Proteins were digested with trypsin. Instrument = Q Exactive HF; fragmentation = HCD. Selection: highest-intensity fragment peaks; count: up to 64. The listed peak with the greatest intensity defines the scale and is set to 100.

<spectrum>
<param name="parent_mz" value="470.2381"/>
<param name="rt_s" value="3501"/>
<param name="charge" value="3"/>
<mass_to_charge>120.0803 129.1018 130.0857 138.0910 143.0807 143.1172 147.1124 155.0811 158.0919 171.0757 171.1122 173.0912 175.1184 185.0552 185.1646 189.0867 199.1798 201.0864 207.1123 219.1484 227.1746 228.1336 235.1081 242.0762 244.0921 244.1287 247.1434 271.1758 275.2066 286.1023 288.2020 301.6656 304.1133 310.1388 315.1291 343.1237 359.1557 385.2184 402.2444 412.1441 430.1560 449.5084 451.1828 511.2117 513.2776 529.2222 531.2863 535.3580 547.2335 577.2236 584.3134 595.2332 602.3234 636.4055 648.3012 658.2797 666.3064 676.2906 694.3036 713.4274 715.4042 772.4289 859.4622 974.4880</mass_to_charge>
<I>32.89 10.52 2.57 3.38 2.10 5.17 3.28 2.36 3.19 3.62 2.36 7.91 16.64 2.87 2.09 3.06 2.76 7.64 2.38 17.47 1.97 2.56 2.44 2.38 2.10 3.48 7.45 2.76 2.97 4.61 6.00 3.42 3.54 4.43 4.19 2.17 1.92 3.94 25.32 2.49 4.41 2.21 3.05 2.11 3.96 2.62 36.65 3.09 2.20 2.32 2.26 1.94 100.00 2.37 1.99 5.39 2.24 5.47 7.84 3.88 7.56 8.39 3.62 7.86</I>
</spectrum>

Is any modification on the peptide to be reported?
No reportable modification.

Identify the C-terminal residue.
R (arginine).

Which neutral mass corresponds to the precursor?
Neutral mass: 1407.692 Da; formula: (m/z − 1.00728) × 3.

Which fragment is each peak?
175.1184 -> y1, 288.2020 -> y2, 402.2444 -> y3, 531.2863 -> y4, 602.3234 -> y5, 301.6656 -> y5++, 715.4042 -> y6, 772.4289 -> y7, 859.4622 -> y8, 974.4880 -> y9, 247.1434 -> b2, 694.3036 -> b7, 158.0919 -> y1-NH3, 271.1758 -> y2-NH3, 385.2184 -> y3-NH3, 513.2776 -> y4-H2O, 584.3134 -> y5-H2O, 676.2906 -> b7-H2O, 219.1484 -> a2, 666.3064 -> a7, 143.1172 -> GI-CO internal, 171.0757 -> ST-H2O internal, 171.1122 -> GI internal, 173.0912 -> AE-CO internal, 189.0867 -> ST internal, 201.0864 -> AE internal, 207.1123 -> FS-CO internal, 228.1336 -> NL internal, 235.1081 -> FS internal, 244.0921 -> EN internal, 286.1023 -> STD-H2O internal, 304.1133 -> STD internal, 315.1291 -> AEN internal, 451.1828 -> FSTD internal, 120.0803 -> imm(F)

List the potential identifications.
VFSTDSGIAENLR
P(correct): 99%

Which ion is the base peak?
m/z: 602.3234 | Ion: y5 | Description: the last 5 residues (AENLR), charge 1+